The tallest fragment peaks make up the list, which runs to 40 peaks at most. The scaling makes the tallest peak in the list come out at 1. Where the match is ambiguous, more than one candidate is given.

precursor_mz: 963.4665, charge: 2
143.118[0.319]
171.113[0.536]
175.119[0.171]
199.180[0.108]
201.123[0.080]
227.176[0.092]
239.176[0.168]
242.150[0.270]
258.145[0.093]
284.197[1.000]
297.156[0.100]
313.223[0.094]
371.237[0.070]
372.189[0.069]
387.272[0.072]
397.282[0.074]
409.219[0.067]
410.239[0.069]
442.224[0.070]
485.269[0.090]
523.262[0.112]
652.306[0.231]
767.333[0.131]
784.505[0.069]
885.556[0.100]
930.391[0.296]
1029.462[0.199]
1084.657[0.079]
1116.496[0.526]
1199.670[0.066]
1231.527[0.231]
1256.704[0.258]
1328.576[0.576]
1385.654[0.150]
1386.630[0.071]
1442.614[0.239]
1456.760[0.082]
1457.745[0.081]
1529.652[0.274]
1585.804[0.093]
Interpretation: GIILSGGPN[+0.9840]SVYDENSFR - 0.99
Chemical formula: C84H128N22O30
Theoretical neutral mass: 1924.9167 Da
Mass error: +0.9 ppm
Explained intensity: 75%
Bond coverage: 14 of 17
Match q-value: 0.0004
From protein: GMP synthase [glutamine-hydrolyzing] (guaA, P29727)
Taxon: Bacillus subtilis
Annotated peaks:
143.118[0.319] = a2
171.113[0.536] = b2
175.119[0.171] = y1
199.180[0.108] = int(II-CO)
201.123[0.080] = int(LS)
227.176[0.092] = int(II)
239.176[0.168] = none
242.150[0.270] = none
258.145[0.093] = int(LSG)
284.197[1.000] = b3
297.156[0.100] = none
313.223[0.094] = none
371.237[0.070] = none
372.189[0.069] = none
387.272[0.072] = none
397.282[0.074] = b4
409.219[0.067] = y3
410.239[0.069] = none
442.224[0.070] = none
485.269[0.090] = none
523.262[0.112] = y4
652.306[0.231] = y5
767.333[0.131] = y6
784.505[0.069] = none
885.556[0.100] = none
930.391[0.296] = y7
1029.462[0.199] = y8
1084.657[0.079] = none
1116.496[0.526] = y9
1199.670[0.066] = none
1231.527[0.231] = y10
1256.704[0.258] = none
1328.576[0.576] = y11
1385.654[0.150] = b14-H2O
1386.630[0.071] = b14-NH3
1442.614[0.239] = y13
1456.760[0.082] = none
1457.745[0.081] = none
1529.652[0.274] = y14
1585.804[0.093] = none

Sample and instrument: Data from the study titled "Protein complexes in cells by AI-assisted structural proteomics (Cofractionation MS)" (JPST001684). The sample material stems from Bacillus subtilis subsp. subtilis str. 168. Experimental condition: strain: 168. Protein cleavage by trypsin. MS/MS acquired on Q Exactive.